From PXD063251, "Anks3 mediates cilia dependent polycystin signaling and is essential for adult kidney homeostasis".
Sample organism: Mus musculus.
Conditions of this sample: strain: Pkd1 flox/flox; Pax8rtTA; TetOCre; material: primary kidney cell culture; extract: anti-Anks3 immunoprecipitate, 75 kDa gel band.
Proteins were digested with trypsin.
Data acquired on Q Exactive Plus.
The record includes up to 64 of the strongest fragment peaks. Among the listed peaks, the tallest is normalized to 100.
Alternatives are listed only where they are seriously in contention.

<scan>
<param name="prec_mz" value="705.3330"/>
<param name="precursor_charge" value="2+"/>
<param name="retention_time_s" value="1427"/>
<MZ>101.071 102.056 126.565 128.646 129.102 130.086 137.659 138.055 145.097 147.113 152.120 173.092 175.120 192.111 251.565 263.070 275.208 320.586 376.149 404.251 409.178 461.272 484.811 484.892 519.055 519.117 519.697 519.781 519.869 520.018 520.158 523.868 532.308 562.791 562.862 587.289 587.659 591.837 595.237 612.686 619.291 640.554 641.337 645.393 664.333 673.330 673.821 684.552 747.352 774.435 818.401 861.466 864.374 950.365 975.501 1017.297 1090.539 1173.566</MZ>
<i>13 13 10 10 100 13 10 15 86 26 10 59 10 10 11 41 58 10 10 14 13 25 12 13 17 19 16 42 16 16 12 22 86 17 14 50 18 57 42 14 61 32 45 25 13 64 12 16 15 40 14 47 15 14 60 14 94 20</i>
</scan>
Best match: TAM[Oxidation]DNSEIAGEKK, confident
Mods: oxidation on M3
Chemical formula: C56H96N16O24S
Calculated monoisotopic mass: 1408.6504 Da
Explained intensity: 59%
Bonds covered: 11 of 12
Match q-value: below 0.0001
Species: Mus musculus
Measured neutral mass: 1408.651 Da
Order taken from the database: T1-A2
Fragment assignments: 147.113 is y1, 275.208 is y2, 404.251 is y3, 461.272 is y4, 532.308 is y5, 645.393 is y6, 774.435 is y7, 861.466 is y8, 975.501 is y9, 1090.539 is y10, 619.291 is y11++, 173.092 is b2, 129.102 is y1-H2O, 130.086 is y1-NH3, 1173.566 is y11-CH4SO, 587.289 is y11-CH4SO++, 145.097 is a2, 673.330 is prec-CH4SO++, 263.070 is int(M[Oxidation]D), 102.056 is Imm-E